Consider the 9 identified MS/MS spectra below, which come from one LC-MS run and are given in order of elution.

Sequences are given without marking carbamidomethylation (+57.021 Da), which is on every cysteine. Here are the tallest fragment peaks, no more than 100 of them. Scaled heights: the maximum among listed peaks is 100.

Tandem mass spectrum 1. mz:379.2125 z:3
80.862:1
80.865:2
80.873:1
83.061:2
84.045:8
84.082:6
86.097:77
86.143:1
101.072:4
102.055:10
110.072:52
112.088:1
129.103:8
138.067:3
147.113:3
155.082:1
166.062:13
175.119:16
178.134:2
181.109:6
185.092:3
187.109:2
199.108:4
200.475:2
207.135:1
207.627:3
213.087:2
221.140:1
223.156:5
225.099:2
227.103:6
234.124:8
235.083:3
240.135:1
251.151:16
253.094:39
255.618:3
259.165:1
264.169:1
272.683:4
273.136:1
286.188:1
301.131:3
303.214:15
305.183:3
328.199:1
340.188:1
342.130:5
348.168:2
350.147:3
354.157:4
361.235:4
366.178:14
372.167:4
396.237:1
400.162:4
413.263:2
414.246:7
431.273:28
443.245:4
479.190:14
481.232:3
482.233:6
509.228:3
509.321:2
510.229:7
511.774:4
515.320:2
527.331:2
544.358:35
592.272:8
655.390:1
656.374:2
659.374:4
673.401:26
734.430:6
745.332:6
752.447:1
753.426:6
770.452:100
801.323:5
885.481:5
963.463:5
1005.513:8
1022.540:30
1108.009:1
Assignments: 175.119 y1 +R, 303.214 y2 +K, 431.273 y3 +Q, 544.358 y4 +L, 272.683 y4++, 673.401 y5 +E, 770.452 y6 +P, 885.481 y7 +D, 443.245 y7++, 1022.540 y8 +H, 511.774 y8++, 251.151 b2 +IH, 366.178 b3 +D, 592.272 b5 +PE, 286.188 y2-NH3, 413.263 y3-H2O, 414.246 y3-NH3, 207.627 y3-NH3++, 527.331 y4-NH3, 264.169 y4-NH3++, 655.390 y5-H2O, 656.374 y5-NH3, 328.199 y5-H2O++, 752.447 y6-H2O, 753.426 y6-NH3, 1005.513 y8-NH3, 348.168 b3-H2O, 223.156 a2, 185.092 int. DP-CO, 199.108 int. PE-CO, 213.087 int. DP, 225.099 int. HD-CO, 227.103 int. PE, 253.094 int. HD, 340.188 int. PEL, 342.130 int. DPE, 350.147 int. HDP, 479.190 int. HDPE, 84.045 imm E-H2O, 84.082 imm K-NH3, 86.097 imm L/I, 101.072 imm Q, 102.055 imm E, 110.072 imm H, 112.088 imm R-NH3
Leading candidate: IHDPELQKR, 0.99
Calculated mass: 1134.6146 Da; Precursor mass error: +1.0 ppm; Intensity explained: 81%; Precursor neutral mass: 1134.616 Da

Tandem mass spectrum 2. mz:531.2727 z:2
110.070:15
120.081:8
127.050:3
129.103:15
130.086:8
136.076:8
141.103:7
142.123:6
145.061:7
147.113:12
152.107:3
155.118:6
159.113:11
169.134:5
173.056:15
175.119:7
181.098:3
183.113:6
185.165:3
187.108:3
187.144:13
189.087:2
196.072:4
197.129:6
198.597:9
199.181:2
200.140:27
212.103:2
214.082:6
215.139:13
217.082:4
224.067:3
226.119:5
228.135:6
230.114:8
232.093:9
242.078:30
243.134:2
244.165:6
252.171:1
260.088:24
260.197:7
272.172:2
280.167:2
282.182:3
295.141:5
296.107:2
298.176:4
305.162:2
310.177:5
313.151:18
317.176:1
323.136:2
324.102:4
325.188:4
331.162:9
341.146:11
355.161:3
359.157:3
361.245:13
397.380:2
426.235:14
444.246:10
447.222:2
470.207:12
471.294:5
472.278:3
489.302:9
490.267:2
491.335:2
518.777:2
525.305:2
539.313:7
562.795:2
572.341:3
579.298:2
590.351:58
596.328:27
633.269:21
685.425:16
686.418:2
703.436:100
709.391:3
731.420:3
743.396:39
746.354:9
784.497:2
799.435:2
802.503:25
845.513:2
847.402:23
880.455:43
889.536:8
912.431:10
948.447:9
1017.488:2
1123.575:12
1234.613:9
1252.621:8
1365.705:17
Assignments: 147.113 y1 +K, 310.177 y2 +Y, 470.207 y3 +C, 633.269 y4 +Y, 746.354 y5 +L, 847.402 y6 +T, 948.447 y7 +T, 215.139 b2 +LT, 129.103 y1-H2O, 130.086 y1-NH3, 197.129 b2-H2O, 298.176 b3-H2O, 187.144 a2, 136.076 imm Y
Leading candidate: LTTLYCYK, 0.99
Calculated mass: 1060.5263 Da; Precursor mass error: +4.3 ppm; Intensity explained: 17%; Precursor neutral mass: 1060.531 Da
Likely co-fragmented peptide: DGSVLTQTIK, charge 2, m/z 531.30; its peaks: 173.056 b2, 260.088 b3, 260.197 y2, 359.157 b4, 361.245 y3, 489.302 y4, 590.351 y5, 703.436 y6, 802.503 y7, 889.536 y8

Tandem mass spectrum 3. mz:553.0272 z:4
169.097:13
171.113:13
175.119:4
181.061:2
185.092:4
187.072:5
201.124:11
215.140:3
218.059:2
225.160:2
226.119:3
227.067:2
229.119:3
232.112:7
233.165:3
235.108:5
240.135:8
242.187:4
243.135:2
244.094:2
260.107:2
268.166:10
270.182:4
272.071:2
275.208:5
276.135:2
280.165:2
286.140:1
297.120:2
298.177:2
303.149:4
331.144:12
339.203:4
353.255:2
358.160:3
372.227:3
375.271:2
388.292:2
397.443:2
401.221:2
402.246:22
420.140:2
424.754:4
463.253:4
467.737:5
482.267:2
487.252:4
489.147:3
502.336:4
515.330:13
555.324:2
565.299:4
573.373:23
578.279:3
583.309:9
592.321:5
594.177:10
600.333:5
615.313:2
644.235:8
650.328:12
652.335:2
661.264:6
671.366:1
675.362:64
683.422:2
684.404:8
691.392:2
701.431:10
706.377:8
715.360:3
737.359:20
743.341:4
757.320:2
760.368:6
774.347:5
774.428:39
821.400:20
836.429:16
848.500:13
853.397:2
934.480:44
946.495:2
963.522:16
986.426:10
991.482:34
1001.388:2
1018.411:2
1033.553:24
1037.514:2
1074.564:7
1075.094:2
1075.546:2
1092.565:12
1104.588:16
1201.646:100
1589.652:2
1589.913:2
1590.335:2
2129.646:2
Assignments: 275.208 y2 +KK, 388.292 y3 +L, 502.336 y4 +N, 573.373 y5 +A, 701.431 y6 +Q, 848.500 y7 +F, 424.754 y7++, 963.522 y8 +D, 482.267 y8++, 1092.565 y9 +E, 684.404 y6-NH3, 946.495 y8-NH3, 1074.564 y9-H2O, 1075.546 y9-NH3, 652.335 y11-NH3++, 583.309 b5-H2O, 743.341 b6-H2O, 986.426 b8-H2O
Leading candidate: ETIKECQDLEDFQANLKK, 0.90
Calculated mass: 2208.0732 Da; Precursor mass error: +2.9 ppm; Intensity explained: 16%; Precursor neutral mass: 2208.080 Da

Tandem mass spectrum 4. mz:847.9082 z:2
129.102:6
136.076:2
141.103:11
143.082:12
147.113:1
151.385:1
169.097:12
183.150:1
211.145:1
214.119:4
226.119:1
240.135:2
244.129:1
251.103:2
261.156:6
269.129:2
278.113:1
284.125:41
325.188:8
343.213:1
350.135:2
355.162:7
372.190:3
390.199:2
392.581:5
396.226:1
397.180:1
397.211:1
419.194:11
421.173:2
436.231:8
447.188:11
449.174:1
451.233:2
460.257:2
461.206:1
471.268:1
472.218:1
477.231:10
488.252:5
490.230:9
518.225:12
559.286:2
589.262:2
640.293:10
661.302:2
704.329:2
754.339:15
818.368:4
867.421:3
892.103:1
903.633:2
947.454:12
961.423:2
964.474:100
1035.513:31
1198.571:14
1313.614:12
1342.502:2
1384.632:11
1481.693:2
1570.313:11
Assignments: 147.113 y1 +K, 261.156 y2 +N, 390.199 y3 +E, 477.231 y4 +S, 640.293 y5 +Y, 754.339 y6 +N, 867.421 y7 +L, 964.474 y8 +P, 1035.513 y9 +A, 1198.571 y10 +Y, 1313.614 y11 +D, 1384.632 y12 +A, 1481.693 y13 +P, 143.082 b2 +AA, 214.119 b3 +A, 129.102 y1-H2O, 244.129 y2-NH3, 372.190 y3-H2O, 947.454 y8-NH3, 141.103 int. AP-CO, 169.097 int. AP, 183.150 int. PL-CO, 211.145 int. PL, 240.135 int. AAP, 251.103 int. YS, 278.113 int. NY, 284.125 int. PAD, 325.188 int. PLN, 350.135 int. ADY, 355.162 int. APAD, 396.226 int. APLN, 421.173 int. ADYA, 447.188 int. PADY, 488.252 int. PLNY, 518.225 int. PADYA, 704.329 int. PLNYSE, 136.076 imm Y
Leading candidate: AAAPADYAPLNYSENK, 0.99
Calculated mass: 1693.7948 Da; Precursor mass error: +4.2 ppm; Intensity explained: 83%; Precursor neutral mass: 1693.802 Da

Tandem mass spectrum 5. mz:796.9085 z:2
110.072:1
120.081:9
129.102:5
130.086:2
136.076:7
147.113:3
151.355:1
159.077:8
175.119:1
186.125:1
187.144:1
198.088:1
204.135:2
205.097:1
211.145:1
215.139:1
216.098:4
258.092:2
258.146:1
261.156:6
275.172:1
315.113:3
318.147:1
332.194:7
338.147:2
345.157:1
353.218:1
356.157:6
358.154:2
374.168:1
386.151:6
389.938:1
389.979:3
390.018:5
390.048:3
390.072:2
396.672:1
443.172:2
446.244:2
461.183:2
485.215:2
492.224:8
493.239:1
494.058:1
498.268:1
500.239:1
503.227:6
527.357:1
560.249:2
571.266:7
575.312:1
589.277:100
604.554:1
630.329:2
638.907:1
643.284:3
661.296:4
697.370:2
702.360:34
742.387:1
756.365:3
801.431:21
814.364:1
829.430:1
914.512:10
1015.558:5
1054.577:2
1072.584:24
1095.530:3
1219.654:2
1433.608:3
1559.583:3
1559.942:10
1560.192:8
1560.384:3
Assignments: 147.113 y1 +K, 204.135 y2 +G, 275.172 y3 +A, 332.194 y4 +G, 492.224 y5 +C, 589.277 y6 +P, 702.360 y7 +L, 801.431 y8 +V, 914.512 y9 +I, 1015.558 y10 +T, 1072.584 y11 +G, 1219.654 y12 +F, 159.077 b2 +SA, 216.098 b3 +G, 374.168 b5 +TG, 129.102 y1-H2O, 130.086 y1-NH3, 186.125 y2-H2O, 258.146 y3-NH3, 1054.577 y11-H2O, 630.329 y13-NH3++, 198.088 b3-H2O, 356.157 b5-H2O, 503.227 b6-H2O, 560.249 b7-H2O, 661.296 b8-H2O, 187.144 int. TI-CO, 205.097 int. GF, 211.145 int. LP, 215.139 int. TI, 258.092 int. PC, 315.113 int. PCG, 386.151 int. PCGA, 443.172 int. PCGAG, 120.081 imm F
Leading candidate: SAGTGFGTIVLPCGAGK, 0.99
Calculated mass: 1591.8028 Da; Precursor mass error: -0.2 ppm; Intensity explained: 74%; Precursor neutral mass: 1591.802 Da

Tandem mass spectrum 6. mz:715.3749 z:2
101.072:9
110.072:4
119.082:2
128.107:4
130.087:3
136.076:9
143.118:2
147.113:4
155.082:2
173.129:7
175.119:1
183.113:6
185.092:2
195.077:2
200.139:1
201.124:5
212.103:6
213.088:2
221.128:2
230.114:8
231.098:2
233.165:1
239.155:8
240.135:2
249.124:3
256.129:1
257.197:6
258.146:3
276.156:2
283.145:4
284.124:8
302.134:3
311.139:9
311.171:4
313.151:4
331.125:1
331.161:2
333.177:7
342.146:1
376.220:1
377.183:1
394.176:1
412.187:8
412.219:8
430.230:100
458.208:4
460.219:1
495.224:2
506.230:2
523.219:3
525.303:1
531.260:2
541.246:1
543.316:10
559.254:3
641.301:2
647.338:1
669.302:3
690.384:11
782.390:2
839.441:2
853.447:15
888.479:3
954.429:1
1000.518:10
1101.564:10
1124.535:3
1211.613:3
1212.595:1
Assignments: 147.113 y1 +K, 276.156 y2 +E, 333.177 y3 +G, 543.316 y5 +IP, 690.384 y6 +F, 853.447 y7 +Y, 1101.564 y9 +TF, 201.124 b2 +VT, 430.230 b4 +QT, 1000.518 b8, 130.087 y1-NH3, 258.146 y2-H2O, 525.303 y5-H2O, 1211.613 y10-H2O, 1212.595 y10-NH3, 183.113 b2-H2O, 311.171 b3-H2O, 412.219 b4-H2O, 173.129 a2, 155.082 int. PG, 212.103 int. TQ-H2O, 221.128 int. TF-CO, 230.114 int. TQ, 249.124 int. TF, 283.145 int. FY-CO, 284.124 int. PGE, 311.139 int. FY, 313.151 int. TQT-H2O, 331.161 int. TQT, 377.183 int. QTF, 394.176 int. TFY-H2O, 412.187 int. TFY, 458.208 int. FYF, 559.254 int. TFYF, 101.072 imm Q, 136.076 imm Y
Leading candidate: VTQTFYFIPGEK, 0.99
Calculated mass: 1428.7289 Da; Precursor mass error: +4.4 ppm; Intensity explained: 79%; Precursor neutral mass: 1428.735 Da

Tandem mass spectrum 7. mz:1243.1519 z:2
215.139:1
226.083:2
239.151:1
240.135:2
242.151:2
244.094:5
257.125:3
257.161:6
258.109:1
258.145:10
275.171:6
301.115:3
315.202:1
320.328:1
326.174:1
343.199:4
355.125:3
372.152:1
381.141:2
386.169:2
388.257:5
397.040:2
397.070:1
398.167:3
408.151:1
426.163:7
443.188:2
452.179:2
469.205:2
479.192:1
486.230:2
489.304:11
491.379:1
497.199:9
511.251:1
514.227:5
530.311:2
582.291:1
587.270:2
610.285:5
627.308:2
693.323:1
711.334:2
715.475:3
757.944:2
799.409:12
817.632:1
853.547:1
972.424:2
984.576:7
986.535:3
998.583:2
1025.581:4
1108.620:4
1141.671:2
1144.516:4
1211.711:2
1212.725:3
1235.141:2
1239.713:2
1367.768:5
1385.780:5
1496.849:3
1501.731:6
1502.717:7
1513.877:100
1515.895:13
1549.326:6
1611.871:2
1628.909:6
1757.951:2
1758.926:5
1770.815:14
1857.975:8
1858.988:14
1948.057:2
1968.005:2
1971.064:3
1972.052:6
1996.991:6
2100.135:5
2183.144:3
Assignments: 275.171 y2 +QK, 388.257 y3 +I, 489.304 y4 +T, 715.475 y6 +II, 984.576 y9 +PGD, 1513.877 y13, 1628.909 y14 +D, 1757.951 y15 +E, 1858.988 y16 +T, 1972.052 y17 +L, 986.535 y17++, 2100.135 y19 +GA, 257.125 b3 +AAN, 386.169 b4 +E, 443.188 b5 +G, 514.227 b6 +A, 627.308 b7 +L, 972.424 b10 +TED, 1501.731 b14, 1770.815 b17 +PGD, 1996.991 b19 +II, 257.161 y2-H2O, 258.145 y2-NH3, 1496.849 y13-NH3, 1611.871 y14-NH3, 426.163 b5-NH3, 497.199 b6-NH3, 610.285 b7-NH3, 711.334 b8-NH3, 486.230 a6, 215.139 int. LT, 226.083 int. NE-H2O, 242.151 int. IQ, 244.094 int. NE, 258.109 int. EGA, 301.115 int. NEG, 343.199 int. TIQ, 372.152 int. ANEG, 530.311 int. PYLR
Leading candidate: AANEGALTEDPYLRPGDIITIQK, 0.99
Calculated mass: 2484.2860 Da; Precursor mass error: +1.3 ppm; Intensity explained: 68%; Precursor neutral mass: 2484.289 Da

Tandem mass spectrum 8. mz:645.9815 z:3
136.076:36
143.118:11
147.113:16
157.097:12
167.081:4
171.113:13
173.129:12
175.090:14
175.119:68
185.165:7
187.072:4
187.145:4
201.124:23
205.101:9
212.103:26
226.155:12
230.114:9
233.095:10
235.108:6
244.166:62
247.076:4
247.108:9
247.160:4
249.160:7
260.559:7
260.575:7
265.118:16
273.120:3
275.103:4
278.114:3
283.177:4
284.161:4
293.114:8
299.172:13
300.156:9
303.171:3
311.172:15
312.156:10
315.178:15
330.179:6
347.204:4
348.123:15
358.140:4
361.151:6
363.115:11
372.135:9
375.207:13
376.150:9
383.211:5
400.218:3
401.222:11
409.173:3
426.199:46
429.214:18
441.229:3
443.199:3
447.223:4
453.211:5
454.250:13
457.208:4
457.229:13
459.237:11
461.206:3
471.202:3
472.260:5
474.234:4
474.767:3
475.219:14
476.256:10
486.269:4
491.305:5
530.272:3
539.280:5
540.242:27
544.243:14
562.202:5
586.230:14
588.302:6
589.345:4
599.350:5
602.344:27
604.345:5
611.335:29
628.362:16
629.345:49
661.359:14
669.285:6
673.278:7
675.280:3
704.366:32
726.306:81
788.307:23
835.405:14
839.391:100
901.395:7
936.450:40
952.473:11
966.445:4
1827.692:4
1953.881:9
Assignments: 175.119 y1 +R, 453.211 y3 +YD, 540.242 y4 +S, 669.285 y5 +E, 726.306 y6 +G, 839.391 y7 +L, 952.473 y8 +I, 293.114 b2 +EY, 273.120 y2-NH3, 275.103 b2-H2O, 376.150 b3-H2O, 475.219 b4-H2O, 588.302 b5-H2O, 265.118 a2, 300.156 int. LGE, 136.076 imm Y
Leading candidate: EYTVLYNTILGESYDR, 0.99
Calculated mass: 1934.9262 Da; Precursor mass error: -1.8 ppm; Intensity explained: 30%; Precursor neutral mass: 1934.923 Da
Likely co-fragmented peptide: AMCPNVDLVTMDITMPK, charge 3, m/z 645.97; its peaks: 147.113 y1, 244.166 y2, 363.115 b3, 375.207 y3, 476.256 y4, 673.278 b6, 704.366 y6, 788.307 b7, 835.405 y7, 901.395 b8, 936.450 y8

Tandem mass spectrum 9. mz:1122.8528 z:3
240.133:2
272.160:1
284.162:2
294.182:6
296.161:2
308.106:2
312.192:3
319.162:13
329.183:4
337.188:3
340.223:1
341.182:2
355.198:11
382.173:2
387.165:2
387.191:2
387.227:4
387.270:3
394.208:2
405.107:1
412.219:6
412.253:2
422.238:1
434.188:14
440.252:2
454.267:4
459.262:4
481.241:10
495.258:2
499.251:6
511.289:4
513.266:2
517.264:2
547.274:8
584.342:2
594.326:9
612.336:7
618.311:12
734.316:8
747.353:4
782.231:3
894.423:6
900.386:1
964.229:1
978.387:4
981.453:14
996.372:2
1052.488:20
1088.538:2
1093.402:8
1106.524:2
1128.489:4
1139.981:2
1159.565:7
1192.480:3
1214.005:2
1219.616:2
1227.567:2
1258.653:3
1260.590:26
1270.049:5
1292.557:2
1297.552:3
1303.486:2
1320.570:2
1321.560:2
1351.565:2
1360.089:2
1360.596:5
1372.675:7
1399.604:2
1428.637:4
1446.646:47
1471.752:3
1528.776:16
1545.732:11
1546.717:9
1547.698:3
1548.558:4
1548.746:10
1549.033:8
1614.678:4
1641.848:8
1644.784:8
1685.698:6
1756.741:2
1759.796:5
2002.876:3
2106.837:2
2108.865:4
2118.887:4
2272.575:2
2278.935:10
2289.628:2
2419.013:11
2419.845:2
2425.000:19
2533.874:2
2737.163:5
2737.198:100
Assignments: 319.162 y3 +GDK, 434.188 y4 +D, 547.274 y5 +I, 618.311 y6 +A, 747.353 y7 +E, 894.423 y8 +F, 981.453 y9 +S, 1052.488 y10 +A, 1260.590 y12 +HA, 1446.646 y14 +GE, 1545.732 y15 +V, 1644.784 y16 +V, 1759.796 y17 +D, 2118.887 y20 +DED, 2278.935 y21 +C, 1139.981 y21++, 1270.049 y23++ +IF, 1320.570 y24++ +T, 2737.198 y25 +P, 272.160 b3 +TAV, 329.183 b4 +G, 517.264 b6 +TS, 1428.637 y14-H2O, 1360.089 y25-H2O++, 1360.596 y25-NH3++, 412.219 b5-H2O, 499.251 b6-H2O, 612.336 b7-H2O, 294.182 int. IPT-H2O, 308.106 int. FC, 312.192 int. IPT, 405.107 int. CDE, 459.262 int. PTIF, 734.316 int. PTIFCD
Leading candidate: TAVGTSIPTIFCDEDDVVGEHAASFEAIDGDK, 0.99
Calculated mass: 3365.5245 Da; Precursor mass error: +3.6 ppm; Intensity explained: 58%; Precursor neutral mass: 3365.537 Da

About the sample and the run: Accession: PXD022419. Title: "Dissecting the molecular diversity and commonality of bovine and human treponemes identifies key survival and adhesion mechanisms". Sample conditions: organism: Treponema phagedenis; material: cell pellet. The proteins underwent trypsin digestion. Run on Q Exactive.